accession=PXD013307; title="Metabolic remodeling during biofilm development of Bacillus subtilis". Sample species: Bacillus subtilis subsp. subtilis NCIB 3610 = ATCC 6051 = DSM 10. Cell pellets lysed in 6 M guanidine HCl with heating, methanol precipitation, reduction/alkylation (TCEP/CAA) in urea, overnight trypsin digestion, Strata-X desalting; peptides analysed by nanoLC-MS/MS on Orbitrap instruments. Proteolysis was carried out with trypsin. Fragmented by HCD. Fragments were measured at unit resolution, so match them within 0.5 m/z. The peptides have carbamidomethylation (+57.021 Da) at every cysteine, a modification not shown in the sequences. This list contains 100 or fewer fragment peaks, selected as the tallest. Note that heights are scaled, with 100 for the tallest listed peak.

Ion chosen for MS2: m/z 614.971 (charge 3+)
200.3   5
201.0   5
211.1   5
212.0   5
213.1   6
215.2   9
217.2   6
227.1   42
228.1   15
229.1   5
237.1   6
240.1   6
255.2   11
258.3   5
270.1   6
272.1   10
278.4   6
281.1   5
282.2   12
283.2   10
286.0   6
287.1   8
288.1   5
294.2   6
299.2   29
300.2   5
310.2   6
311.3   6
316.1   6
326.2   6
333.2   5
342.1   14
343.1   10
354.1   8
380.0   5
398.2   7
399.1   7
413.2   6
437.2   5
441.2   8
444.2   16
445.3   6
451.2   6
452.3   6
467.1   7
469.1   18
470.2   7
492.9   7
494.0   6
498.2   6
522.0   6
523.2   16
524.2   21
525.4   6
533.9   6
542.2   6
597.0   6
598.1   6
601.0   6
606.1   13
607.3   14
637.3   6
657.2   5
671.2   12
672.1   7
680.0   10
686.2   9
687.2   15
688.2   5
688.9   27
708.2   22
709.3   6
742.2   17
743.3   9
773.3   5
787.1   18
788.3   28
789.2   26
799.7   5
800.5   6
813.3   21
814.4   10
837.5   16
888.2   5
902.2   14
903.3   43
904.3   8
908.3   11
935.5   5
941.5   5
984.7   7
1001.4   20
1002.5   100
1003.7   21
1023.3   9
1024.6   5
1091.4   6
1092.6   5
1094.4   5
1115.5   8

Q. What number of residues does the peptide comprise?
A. The peptide is 19 residues long.

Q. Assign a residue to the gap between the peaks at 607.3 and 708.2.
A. The interval measures 100.9 and matches threonine (T), residue mass 101.0.

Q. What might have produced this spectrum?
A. NALPAPGGAADAETYTAPR [very strong]

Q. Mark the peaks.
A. 255.2 = y2-NH3 | 272.1 = y2 | 281.1 = b3-H2O | 299.2 = b3 | 343.1 = y3 | 444.2 = y4 | 445.3 = y4 13C | 607.3 = y5 | 680.0 = y14-H2O++ | 688.9 = y14++ | 708.2 = y6 | 709.3 = y6 13C | 837.5 = y7 | 908.3 = y8 | 935.5 = b11

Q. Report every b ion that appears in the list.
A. b3 and b11.

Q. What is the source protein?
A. Plipastatin synthase subunit A (ppsA, P39845), residues 945 to 963 (other genes whose proteins hold it: 2).

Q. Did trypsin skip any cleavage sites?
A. None present.

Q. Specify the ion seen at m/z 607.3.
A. m/z 607.3 corresponds to y5, i.e. the last 5 residues (YTAPR), charge 1+.